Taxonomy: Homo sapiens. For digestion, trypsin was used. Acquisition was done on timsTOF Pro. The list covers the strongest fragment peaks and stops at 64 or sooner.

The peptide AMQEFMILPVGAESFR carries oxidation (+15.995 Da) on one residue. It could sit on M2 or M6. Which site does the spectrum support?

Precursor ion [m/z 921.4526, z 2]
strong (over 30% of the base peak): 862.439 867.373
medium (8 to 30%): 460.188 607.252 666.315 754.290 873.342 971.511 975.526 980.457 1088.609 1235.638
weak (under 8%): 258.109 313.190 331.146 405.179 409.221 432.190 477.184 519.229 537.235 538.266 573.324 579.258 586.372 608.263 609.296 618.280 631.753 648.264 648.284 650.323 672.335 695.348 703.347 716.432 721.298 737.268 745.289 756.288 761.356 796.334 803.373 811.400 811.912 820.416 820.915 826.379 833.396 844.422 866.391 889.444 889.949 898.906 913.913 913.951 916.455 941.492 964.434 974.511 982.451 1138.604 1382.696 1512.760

Answer: M6 (AMQEFM(ox)ILPVGAESFR). What is seen for b(4) at 460.188, b(5) at 607.252 and y(11) at 1235.638 fits M6 and does not fit M2.

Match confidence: very high, 99%
Peak identities: y(3) at 409.22 | y(4) at 538.27 | y(5) at 609.30 | y(6) at 666.32 | y(8) at 862.44 | y(9) at 975.53 | y(10) at 1088.61 | y(11) at 1235.64 | y(12) at 1382.70 | y(14)(2+) at 820.42 | b(3) at 331.15 | b(4) at 460.19 | b(5) at 607.25 | b(6) at 754.29 | b(7) at 867.37 | b(8) at 980.46 | y(8)-18 at 844.42 | y(14)-18(2+) at 811.40 | y(14)-17(2+) at 811.91 | b(6)-17 at 737.27 | b(7)-64 at 803.37 | b(8)-64 at 916.46 | a(4) at 432.19 | a(5) at 579.26 | parent-64(2+) at 889.44 | QE internal at 258.11 | QEF internal at 405.18 | EFM(ox)I internal at 537.24 | parent-64(2+) isotope at 889.95